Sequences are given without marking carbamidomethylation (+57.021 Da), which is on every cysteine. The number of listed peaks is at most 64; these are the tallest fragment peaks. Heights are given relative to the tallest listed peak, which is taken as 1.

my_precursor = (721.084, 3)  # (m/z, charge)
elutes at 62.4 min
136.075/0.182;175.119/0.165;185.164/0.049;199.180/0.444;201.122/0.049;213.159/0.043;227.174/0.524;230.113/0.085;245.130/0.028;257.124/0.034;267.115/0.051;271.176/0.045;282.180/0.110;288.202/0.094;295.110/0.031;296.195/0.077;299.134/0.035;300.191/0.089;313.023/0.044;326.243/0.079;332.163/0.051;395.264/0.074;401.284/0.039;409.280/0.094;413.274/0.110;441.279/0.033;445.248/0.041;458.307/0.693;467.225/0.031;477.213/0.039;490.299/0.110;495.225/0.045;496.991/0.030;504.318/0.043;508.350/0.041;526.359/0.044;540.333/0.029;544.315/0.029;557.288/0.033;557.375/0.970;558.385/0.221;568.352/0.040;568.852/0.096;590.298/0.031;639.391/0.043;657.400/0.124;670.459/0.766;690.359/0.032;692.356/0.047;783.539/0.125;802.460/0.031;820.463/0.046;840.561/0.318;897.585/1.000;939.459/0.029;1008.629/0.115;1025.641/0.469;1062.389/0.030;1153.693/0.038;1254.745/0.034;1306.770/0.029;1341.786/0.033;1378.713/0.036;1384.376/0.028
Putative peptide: ILVSLMYSTQQGGLIVGIIR
Probability correct: 99%
Other candidates: none
Formula: C98H169N25O27S
Bonds covered: 18 of 19
Protein: Rabphilin-3A (RPH3A, Q9Y2J0)
Neutral mass: 2160.230 Da
Order not fixed by the main ion series: none
Peak identities:
136.075/0.182 immonium Y;175.119/0.165 y1+;185.164/0.049 internal-LV-CO;199.180/0.444 a2+;201.122/0.049 internal-SL;213.159/0.043 internal-LV;227.174/0.524 b2+;230.113/0.085 internal-TQ;245.130/0.028 internal-LM;257.124/0.034 internal-QQ;267.115/0.051 internal-MY-CO;271.176/0.045 y2-NH3+;282.180/0.110 internal-LVS-H2O;288.202/0.094 y2+;295.110/0.031 internal-MY;296.195/0.077 n/a;299.134/0.035 n/a;300.191/0.089 internal-LVS;313.023/0.044 n/a;326.243/0.079 b3+;332.163/0.051 internal-SLM;395.264/0.074 b4-H2O+;401.284/0.039 y3+;409.280/0.094 n/a;413.274/0.110 b4+;441.279/0.033 y4-NH3+;445.248/0.041 n/a;458.307/0.693 y4+;467.225/0.031 n/a;477.213/0.039 n/a;490.299/0.110 n/a;495.225/0.045 internal-SLMY;496.991/0.030 n/a;504.318/0.043 n/a;508.350/0.041 b5-H2O+;526.359/0.044 b5+;540.333/0.029 n/a;544.315/0.029 n/a;557.288/0.033 n/a;557.375/0.970 y5+;558.385/0.221 n/a;568.352/0.040 n/a;568.852/0.096 n/a;590.298/0.031 n/a;639.391/0.043 b6-H2O+;657.400/0.124 b6+;670.459/0.766 y6+;690.359/0.032 n/a;692.356/0.047 n/a;783.539/0.125 y7+;802.460/0.031 b7-H2O+;820.463/0.046 b7+;840.561/0.318 y8+;897.585/1.000 y9+;939.459/0.029 n/a;1008.629/0.115 y10-NH3+;1025.641/0.469 y10+;1062.389/0.030 n/a;1153.693/0.038 y11+;1254.745/0.034 y12+;1306.770/0.029 n/a;1341.786/0.033 y13+;1378.713/0.036 b13+;1384.376/0.028 n/a

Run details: Source species: Homo sapiens. Digest: trypsin. For these spectra the fragmentation method was HCD.